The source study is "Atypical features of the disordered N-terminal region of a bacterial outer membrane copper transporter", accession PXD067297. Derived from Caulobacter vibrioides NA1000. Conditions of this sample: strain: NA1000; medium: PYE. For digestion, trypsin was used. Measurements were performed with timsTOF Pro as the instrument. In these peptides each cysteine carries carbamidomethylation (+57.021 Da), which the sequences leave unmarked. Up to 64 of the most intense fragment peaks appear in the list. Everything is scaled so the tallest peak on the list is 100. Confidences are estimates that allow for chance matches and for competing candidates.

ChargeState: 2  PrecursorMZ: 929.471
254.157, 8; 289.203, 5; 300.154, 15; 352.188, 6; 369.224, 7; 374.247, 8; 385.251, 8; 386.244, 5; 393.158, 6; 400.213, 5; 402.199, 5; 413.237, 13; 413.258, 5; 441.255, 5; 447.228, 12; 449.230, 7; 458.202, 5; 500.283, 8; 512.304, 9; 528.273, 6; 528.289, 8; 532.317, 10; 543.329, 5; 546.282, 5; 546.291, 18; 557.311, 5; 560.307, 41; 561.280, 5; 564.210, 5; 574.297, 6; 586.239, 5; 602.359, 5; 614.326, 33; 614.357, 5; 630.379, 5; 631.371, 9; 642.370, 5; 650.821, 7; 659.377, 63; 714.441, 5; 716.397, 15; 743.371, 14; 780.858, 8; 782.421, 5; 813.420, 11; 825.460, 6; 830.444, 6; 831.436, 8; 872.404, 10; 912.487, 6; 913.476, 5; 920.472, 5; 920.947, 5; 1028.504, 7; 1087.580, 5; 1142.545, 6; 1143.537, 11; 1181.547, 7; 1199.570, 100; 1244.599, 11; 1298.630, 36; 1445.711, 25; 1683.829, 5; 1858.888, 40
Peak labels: y5 (557.311), y6 +G (614.326), y7 +E (743.371), y8 +E (872.404), y10 +VG (1028.504), y11 +N (1142.545), y12 +G (1199.570), y13 +V (1298.630), y14 +F (1445.711), b3 +ADI (300.154), b4 +L (413.237), b5 +F (560.307), b6 +V (659.377), b7 +G (716.397), b8 +N (830.444), b12 (1244.599), b17 (1683.829), y12-H2O (1181.547), b8-NH3 (813.420), b9-NH3 (912.487), a5 (532.317), precursor-H2O²⁺ (920.472), precursor-NH3²⁺ (920.947), int(ILF) (374.247)
Possible identities:
1) ADILFVGNVGEEGPGDLR - 0.99
PTMs: none
Chemical formula: C81H128N22O28
Calculated monoisotopic mass: 1856.9268 Da
Bonds covered: 11 of 17
From protein: Aminoacyl-histidine dipeptidase (CCNA_03127, A0A0H3CE08)
Position in protein: 172-189
Residues whose order the peaks leave open: A1-I3, V9-G10, P14-L17